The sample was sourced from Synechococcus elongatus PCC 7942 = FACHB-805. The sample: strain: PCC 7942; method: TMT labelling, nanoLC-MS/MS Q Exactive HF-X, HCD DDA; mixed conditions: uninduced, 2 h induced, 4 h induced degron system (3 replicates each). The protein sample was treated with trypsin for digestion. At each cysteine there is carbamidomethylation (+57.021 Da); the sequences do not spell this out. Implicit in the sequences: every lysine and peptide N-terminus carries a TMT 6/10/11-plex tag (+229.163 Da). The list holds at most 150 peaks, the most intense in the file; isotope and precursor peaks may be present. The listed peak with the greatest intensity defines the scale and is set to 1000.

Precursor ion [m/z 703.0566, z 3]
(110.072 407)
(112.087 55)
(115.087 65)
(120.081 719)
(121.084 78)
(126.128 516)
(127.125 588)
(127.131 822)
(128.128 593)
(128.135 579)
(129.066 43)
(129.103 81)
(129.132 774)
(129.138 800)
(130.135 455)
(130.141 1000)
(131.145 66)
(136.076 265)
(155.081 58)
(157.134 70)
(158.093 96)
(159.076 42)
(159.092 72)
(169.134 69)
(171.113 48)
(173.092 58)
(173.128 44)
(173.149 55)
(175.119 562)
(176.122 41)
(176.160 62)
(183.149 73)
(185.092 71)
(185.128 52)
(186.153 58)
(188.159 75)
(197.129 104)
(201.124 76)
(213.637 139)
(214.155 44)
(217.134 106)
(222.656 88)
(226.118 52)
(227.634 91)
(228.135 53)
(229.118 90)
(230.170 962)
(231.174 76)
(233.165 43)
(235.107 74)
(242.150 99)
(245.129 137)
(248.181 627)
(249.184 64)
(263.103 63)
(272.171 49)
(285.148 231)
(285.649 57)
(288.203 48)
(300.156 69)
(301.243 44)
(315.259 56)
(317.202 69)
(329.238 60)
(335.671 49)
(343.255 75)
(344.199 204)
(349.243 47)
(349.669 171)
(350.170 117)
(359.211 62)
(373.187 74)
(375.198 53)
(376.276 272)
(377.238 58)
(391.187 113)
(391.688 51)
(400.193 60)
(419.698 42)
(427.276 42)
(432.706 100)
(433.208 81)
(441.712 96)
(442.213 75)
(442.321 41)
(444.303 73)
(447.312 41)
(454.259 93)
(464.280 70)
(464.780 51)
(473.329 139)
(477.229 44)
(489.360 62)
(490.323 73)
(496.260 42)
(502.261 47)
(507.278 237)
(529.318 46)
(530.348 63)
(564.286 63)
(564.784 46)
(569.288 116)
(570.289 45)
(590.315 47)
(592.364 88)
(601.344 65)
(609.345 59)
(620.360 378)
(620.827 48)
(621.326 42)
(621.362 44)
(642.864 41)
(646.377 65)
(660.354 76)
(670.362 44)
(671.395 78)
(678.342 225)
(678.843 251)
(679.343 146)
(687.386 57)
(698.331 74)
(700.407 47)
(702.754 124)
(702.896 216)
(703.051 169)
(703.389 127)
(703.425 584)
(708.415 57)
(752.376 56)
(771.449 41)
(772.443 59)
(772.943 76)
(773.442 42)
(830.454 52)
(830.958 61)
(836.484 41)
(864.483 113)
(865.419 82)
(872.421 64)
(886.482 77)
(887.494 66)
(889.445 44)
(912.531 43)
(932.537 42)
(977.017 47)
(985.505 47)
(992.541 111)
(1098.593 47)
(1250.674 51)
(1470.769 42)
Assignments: y1 175.119 | y2 288.203 | y3 444.303 | y3++ 222.656 | y6 687.386 | y6++ 344.199 | y8 889.445 | b2 507.278 | b3 620.360 | b5 864.483 | b6 992.541 | y1-NH3 158.093 | y3-NH3 427.276 | y6-NH3 670.362 | y8-NH3 872.421 | y9-NH3 985.505 | y10-NH3 1098.593 | y13-NH3 1470.769 | a3 592.364 | a5 836.484 | p+++ 703.051 | internal PFQ 373.187 | internal AGDR 400.193 | imm. R-NH3 112.087 | imm. F 120.081 | imm. Y 136.076 | cleaved tag 230.170 | reporter ion 126.128 | reporter ion 127.125 | reporter ion 127.131 | reporter ion 128.128 | reporter ion 128.135 | reporter ion 129.132 | reporter ion 129.138 | reporter ion 130.135 | reporter ion 130.141 | reporter ion 131.145 | imm. F M+1 121.084 | y1 M+1 176.122 | cleaved tag M+1 231.174 | b3 M+1 621.362 | p+++ M+1 703.389
Proposed peptide: YNLPFQLLSDAGDRLR
Assignment confidence: 99%
Chemical formula: C92[13C]4H152N25[15N]O27
Precursor mass error: +2.6 ppm
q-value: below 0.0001
From protein: thioredoxin-dependent peroxiredoxin (Synpcc7942_1942, Q31LU7)
Neutral mass: 2106.148 Da